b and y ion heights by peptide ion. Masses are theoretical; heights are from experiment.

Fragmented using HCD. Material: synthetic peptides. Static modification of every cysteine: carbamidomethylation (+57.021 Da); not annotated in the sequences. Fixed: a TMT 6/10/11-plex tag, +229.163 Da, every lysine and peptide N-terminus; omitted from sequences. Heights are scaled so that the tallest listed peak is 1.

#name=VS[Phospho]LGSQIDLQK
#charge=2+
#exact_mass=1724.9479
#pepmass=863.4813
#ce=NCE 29
        mass    Intensity   annotation
     329.239         0.57           b1
     376.276         0.54           y1
     496.237         0.17           b2
     504.334         0.28           y2
     609.321         0.07           b3
     617.418         1.00           y3
     666.343         0.09           b4
     732.445         0.32           y4
     753.375         0.03           b5
     845.529         0.21           y5
     881.433         0.06           b6
     973.588         0.11           y6
     994.517         0.07           b7
    1060.620         0.10           y7
    1109.544         0.25           b8
    1117.641         0.40           y8
    1230.725         0.28           y9
    1350.687         0.04          b10
    1397.724         0.04          y10

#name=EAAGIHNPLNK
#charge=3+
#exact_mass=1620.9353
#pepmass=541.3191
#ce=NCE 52
        mass    Intensity   annotation
     359.213         0.32           b1
     376.276         0.17           y1
     404.729         0.01         b6++
     430.250         0.33           b2
     490.319         0.21           y2
     501.287         0.43           b3
     558.308         1.00           b4
     603.403         0.07           y3
     671.393         0.15           b5
     700.456         0.06           y4

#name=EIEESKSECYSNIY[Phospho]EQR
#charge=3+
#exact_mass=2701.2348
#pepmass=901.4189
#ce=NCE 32
        mass    Intensity   annotation
     175.119         0.34           y1
     303.178         0.54           y2
     359.213         0.28           b1
     432.220         0.07           y3
     472.297         0.12           b2
     587.840         0.22         b6++
     601.339         0.15           b3
     631.356         0.13         b7++
     675.250         0.07           y4
     695.877         0.33         b8++
     730.382         0.18           b4
     775.892         0.22         b9++
     788.334         0.06           y5
     857.424         0.19        b10++
     900.940         1.00        b11++
     957.961         0.37        b12++
     986.937         0.13        y13++
     989.409         0.13           y7
    1014.503         0.18        b13++
    1051.459         0.07        y14++
    1115.980         0.05        y15++
    1136.018         0.08        b14++
    1152.472         0.06           y8
    1172.522         0.12        y16++
    1200.540         0.19        b15++
    1264.569         0.19        b16++
    1312.503         0.06           y9
    1528.577         0.05          y11

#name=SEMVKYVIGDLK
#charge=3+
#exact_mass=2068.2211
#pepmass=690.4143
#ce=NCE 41
        mass    Intensity   annotation
     317.202         0.17           b1
     376.276         0.54           y1
     446.245         0.42           b2
     489.360         1.00           y2
     517.309         0.43         b5++
     577.285         0.41           b3
     598.841         0.62         b6++
     604.387         0.13           y3
     648.375         0.51         b7++
     661.408         0.58           y4
     676.354         0.30           b4
     697.445         0.08         y8++
     704.917         0.11         b8++
     733.428         0.05         b9++
     746.979         0.07         y9++
     774.492         0.43           y5
     790.942         0.46        b10++
     812.499         0.04        y10++
     847.484         0.08        b11++
     873.561         0.22           y6
    1033.612         0.09           b5
    1036.624         0.18           y7
    1196.675         0.06           b6
    1295.743         0.05           b7
    1393.882         0.03           y8
    1580.876         0.03          b10

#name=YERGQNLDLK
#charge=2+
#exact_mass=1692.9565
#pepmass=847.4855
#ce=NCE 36
        mass    Intensity   annotation
     376.276         0.34           y1
     393.234         0.06           b1
     489.360         0.96           y2
     522.276         0.08           b2
     586.851         0.18         y8++
     603.309         0.28         b8++
     604.387         0.09           y3
     651.372         0.03         y9++
     659.851         0.02         b9++
     678.377         0.11           b3
     717.471         0.05           y4
     735.399         0.03           b4
     831.514         0.04           y5
     863.457         0.04           b5
     959.572         0.01           y6
     977.500         0.05           b6
    1016.594         0.17           y7
    1090.584         0.04           b7
    1172.695         0.02           y8
    1205.611         1.00           b8
    1318.695         0.07           b9

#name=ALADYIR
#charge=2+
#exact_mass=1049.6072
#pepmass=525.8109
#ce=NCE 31
        mass    Intensity   annotation
     175.119         0.40           y1
     288.203         0.01           y2
     301.207         0.09           b1
     414.291         0.07           b2
     451.266         0.83           y3
     485.328         0.05           b3
     566.293         0.01           y4
     600.355         1.00           b4
     637.330         0.06           y5
     750.414         0.10           y6
     763.419         0.51           b5
     876.503         0.17           b6

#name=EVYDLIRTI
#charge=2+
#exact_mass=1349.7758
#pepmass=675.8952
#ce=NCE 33
        mass    Intensity   annotation
     132.102         0.02           y1
     233.150         0.12           y2
     359.213         0.31           b1
     389.251         0.07           y3
     458.281         0.16           b2
     502.335         0.09           y4
     559.824         0.46         b7++
     610.348         0.11         b8++
     615.419         0.86           y5
     621.345         0.07           b3
     730.446         0.06           y6
     736.371         1.00           b4
     849.456         0.27           b5
     893.509         0.10           y7
     962.540         0.12           b6
     992.578         0.11           y8

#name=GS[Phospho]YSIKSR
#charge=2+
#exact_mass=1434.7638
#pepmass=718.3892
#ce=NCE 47
        mass    Intensity   annotation
     175.119         1.00           y1
     262.151         0.26           y2
     287.192         0.69           b1
     410.266         0.04         y5++
     454.190         0.04           b2
     619.409         0.17           y3
     732.493         0.16           y4
     819.525         0.15           y5
     982.588         0.15           y6

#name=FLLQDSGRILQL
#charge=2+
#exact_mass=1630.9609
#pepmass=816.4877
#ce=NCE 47
        mass    Intensity   annotation
     132.102         0.04           y1
     260.160         0.09           y2
     373.245         0.02           y3
     377.239         1.00           b1
     490.323         0.62           b2
     573.827         0.04         b8++
     603.407         0.31           b3
     642.430         0.02           y5
     699.451         0.03           y6
     731.465         0.10           b4
     786.483         0.20           y7
     846.492         0.15           b5
     901.510         0.03           y8
     933.524         0.03           b6
     990.546         0.05           b7
    1029.569         0.04           y9
    1142.653         0.05          y10
    1255.737         0.01          y11

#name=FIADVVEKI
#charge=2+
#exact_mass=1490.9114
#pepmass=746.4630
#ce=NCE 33
        mass    Intensity   annotation
     377.239         0.78           b1
     489.360         0.43           y2
     490.323         0.56           b2
     561.360         0.33           b3
     618.402         0.32           y3
     676.387         1.00           b4
     680.916         0.62         b8++
     717.471         0.34           y4
     775.455         0.34           b5
     816.539         0.64           y5
     874.524         0.22           b6
     931.566         0.26           y6
    1002.603         0.48           y7
    1003.566         0.38           b7
    1115.687         0.34           y8

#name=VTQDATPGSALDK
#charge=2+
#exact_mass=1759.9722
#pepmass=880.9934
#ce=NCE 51
        mass    Intensity   annotation
     329.239         0.85           b1
     376.276         0.56           y1
     430.286         0.31           b2
     491.303         0.12           y2
     558.345         0.16           b3
     604.387         0.05           y3
     673.372         1.00           b4
     675.424         0.03           y4
     744.409         0.13           b5
     762.456         0.02           y5
     819.477         0.02           y6
     845.457         0.04           b6
     916.530         0.04           y7

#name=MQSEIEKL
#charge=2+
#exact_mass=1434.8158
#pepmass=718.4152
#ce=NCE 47
        mass    Intensity   annotation
     361.211         0.81           b1
     489.269         0.68           b2
     489.360         0.38           y2
     576.301         0.42           b3
     618.402         0.28           y3
     705.344         1.00           b4
     731.486         0.15           y4
     818.428         0.23           b5
     860.529         0.07           y5
     947.471         0.21           b6

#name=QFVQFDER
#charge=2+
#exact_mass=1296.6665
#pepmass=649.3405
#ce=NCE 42
        mass    Intensity   annotation
     175.119         0.42           y1
     304.162         1.00           y2
     358.229         0.35           b1
     419.188         0.02           y3
     505.297         0.36           b2
     566.257         0.02           y4
     604.366         0.20           b3
     694.315         0.03           y5
     732.424         0.13           b4
     793.384         0.03           y6
     879.493         0.01           b5
     940.452         0.06           y7
     994.520         0.07           b6
    1123.562         0.02           b7